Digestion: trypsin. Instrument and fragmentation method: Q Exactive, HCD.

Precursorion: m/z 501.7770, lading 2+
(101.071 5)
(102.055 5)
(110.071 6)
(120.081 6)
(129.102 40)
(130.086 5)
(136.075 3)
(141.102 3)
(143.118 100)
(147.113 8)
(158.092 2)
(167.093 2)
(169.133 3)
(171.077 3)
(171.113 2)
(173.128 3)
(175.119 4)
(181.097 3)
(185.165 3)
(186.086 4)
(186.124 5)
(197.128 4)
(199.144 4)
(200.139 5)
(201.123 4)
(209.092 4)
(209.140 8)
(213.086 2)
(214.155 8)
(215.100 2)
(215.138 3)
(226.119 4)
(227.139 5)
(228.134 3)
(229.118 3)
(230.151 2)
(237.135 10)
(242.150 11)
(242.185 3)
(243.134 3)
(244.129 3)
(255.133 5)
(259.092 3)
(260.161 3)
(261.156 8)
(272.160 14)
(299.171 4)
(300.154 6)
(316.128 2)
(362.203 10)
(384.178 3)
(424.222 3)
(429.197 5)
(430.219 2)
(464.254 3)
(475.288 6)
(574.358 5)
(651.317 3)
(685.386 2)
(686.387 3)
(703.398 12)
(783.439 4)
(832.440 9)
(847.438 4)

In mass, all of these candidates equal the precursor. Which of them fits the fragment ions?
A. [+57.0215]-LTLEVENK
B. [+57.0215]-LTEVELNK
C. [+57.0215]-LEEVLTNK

Pick C, [+57.0215]-LEEVLTNK. Looking at matched b and y ions, we get 5 for A, 5 for B and 10 for C.

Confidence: high, 90%
Labelled peaks: 147.113: y1+ | 261.156: y2+ | 362.203: y3+ | 475.288: y4+ | 574.358: y5+ | 703.398: y6+ | 832.440: y7+ | 171.113: b1+ | 300.154: b2+ | 429.197: b3+ | 129.102: y1-H2O+ | 130.086: y1-NH3+ | 244.129: y2-NH3+ | 685.386: y6-H2O+ | 143.118: a1+ | 272.160: a2+ | 197.128: int(LT-H2O) | 201.123: int(EV-CO) | 215.138: int(LT) | 229.118: int(EV) | 259.092: int(EE) | 102.055: Imm-E